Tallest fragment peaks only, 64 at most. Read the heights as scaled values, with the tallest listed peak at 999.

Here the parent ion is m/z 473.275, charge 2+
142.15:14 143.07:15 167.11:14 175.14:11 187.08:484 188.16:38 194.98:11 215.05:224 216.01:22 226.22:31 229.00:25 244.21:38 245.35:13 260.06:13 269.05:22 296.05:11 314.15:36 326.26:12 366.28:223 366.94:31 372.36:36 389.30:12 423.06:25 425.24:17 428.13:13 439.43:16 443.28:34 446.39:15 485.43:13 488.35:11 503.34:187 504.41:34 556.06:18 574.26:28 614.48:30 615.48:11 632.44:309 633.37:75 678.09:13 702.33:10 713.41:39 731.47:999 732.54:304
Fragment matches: 244.21: y2 +PK; 372.36: y3 +K; 503.34: y4 +M; 632.44: y5 +E; 731.47: y6 +V; 366.28: y6++; 423.06: y7++ +I; 215.05: b2 +TI; 314.15: b3 +V; 443.28: b4 +E; 574.26: b5 +M; 226.22: y2-H2O; 614.48: y5-H2O; 713.41: y6-H2O; 187.08: a2; 504.41: y4 iso1; 615.48: y5-H2O iso1; 633.37: y5 iso1; 732.54: y6 iso1
Best hit: TIVEMKPK (very strong, 99%)
PTMs: none
Chemical formula: C42H76N10O12S
Calculated mass: 944.5365 Da
Intensity explained: 89%
Backbone bonds with an ion: 6 of 7
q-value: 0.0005
Source protein: 23S rRNA (uracil-C(5))-methyltransferase RlmCD (rlmCD, O31503)
Order taken from the database: P7-K8

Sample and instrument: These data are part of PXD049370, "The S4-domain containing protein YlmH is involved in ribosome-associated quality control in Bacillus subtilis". Sample source (organism): Bacillus subtilis subsp. subtilis str. 168. Recorded for this sample: strain: 168; material: cells; medium: LB; extract: anti-FLAG affinity pull-down, in-gel tryptic digest. The digesting enzyme was trypsin. Which instrument? Q Exactive Plus. The fragment scans are low resolution (about ±0.5 m/z).